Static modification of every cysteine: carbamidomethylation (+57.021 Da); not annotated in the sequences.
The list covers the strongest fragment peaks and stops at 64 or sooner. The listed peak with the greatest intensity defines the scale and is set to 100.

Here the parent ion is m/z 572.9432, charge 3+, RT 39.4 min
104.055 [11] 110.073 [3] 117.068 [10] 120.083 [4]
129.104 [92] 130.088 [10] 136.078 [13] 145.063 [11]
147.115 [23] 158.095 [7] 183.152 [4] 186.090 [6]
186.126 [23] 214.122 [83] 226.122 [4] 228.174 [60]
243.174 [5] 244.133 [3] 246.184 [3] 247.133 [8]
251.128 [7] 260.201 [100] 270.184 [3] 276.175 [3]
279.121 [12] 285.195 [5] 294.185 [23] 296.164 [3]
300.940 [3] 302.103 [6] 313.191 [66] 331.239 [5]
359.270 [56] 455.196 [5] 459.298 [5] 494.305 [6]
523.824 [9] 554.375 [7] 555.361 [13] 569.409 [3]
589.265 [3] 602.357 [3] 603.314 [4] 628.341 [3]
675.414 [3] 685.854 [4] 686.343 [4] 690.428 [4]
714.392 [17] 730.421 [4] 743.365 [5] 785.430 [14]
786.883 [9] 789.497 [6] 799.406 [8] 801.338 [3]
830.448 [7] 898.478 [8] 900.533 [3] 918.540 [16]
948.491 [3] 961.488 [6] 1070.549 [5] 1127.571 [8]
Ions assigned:
m/z 147.12: y1 +K
m/z 260.20: y2 +L
m/z 331.24: y3 +A
m/z 494.31: y4 +Y
m/z 714.39: y6 +GY
m/z 785.43: y7 +A
m/z 1070.55: y10 +PGM
m/z 1127.57: y11 +G
m/z 628.34: y12 2+ +K
m/z 685.85: y13 2+ +D
m/z 743.37: y14 2+ +D
m/z 786.88: y15 2+ +S
m/z 145.06: b2 +GS
m/z 129.10: y1-H2O
m/z 130.09: y1-NH3
m/z 243.17: y2-NH3
m/z 117.07: a2
m/z 455.20: int(AGYY)
m/z 104.06: imm. M
m/z 136.08: imm. Y
Interpretation: GSSDDKGPGMAGYYALK
Conf.: very high, 99%
Elemental formula: C74H113N19O26S
Monoisotopic mass: 1715.7825 Da
Backbone bonds with an ion: 12 of 16
Residues the ladder does not order: G1-S2, P8-M10, G12-Y13
Probably co-isolated: VKEGYPLLVK, 2+, precursor 573.36. Ions: b2 228.17, y2 246.18, y3 359.27, y5 569.41, y7 789.50, b8 900.53, y8 918.54

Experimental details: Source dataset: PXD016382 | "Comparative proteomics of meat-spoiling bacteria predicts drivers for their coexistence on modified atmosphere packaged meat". Sample conditions: material: bacterial cells; medium: meat simulation medium; time: exponential growth phase. The peptides result from digestion with trypsin. Instrument used: Q Exactive HF-X. Fragmentation used: HCD.